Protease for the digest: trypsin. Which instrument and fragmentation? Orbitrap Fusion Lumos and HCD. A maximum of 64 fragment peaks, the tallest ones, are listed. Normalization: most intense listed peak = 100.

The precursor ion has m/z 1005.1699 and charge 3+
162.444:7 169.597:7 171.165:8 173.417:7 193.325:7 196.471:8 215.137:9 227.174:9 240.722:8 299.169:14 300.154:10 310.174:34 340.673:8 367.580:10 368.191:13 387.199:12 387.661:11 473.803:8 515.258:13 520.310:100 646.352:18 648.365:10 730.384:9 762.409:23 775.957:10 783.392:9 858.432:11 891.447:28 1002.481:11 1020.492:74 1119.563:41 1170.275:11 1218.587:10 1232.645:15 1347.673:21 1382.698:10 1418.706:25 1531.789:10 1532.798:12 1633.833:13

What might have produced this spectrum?
AVQSFLTELDNYTLADLVEENQPLYK
Reliability: 99%

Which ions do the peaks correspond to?
* 520.310 = y4+
* 1020.492 = y8+
* 1119.563 = y9+
* 310.174 = y2+
* 891.447 = y7+
* 1418.706 = y12+
* 762.409 = y6+
* 1347.673 = y11+
* 646.352 = b6+
* 1232.645 = y10+
* 299.169 = b3+
* 368.191 = b4-H2O+
* 515.258 = b5-H2O+
* 1532.798 = y13+ M+1
* 858.432 = b8-H2O+
* 1002.481 = y8-H2O+
* 300.154 = int. LAD
* 648.365 = y5+
* 1531.789 = y13+
* 1218.587 = b11+
* 215.137 = int. LT

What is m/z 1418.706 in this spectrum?
That's y12+ at m/z 1418.706, in other words the last 12 residues (ADLVEENQPLYK), charge 1+.

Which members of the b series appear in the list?
b3, b6 and b11.

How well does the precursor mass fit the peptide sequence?
-3.0 ppm, based on a calculated m/z of 1005.1729.

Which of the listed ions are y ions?
y2, y4, y5, y6, y7, y8, y9, y10, y11, y12 and y13.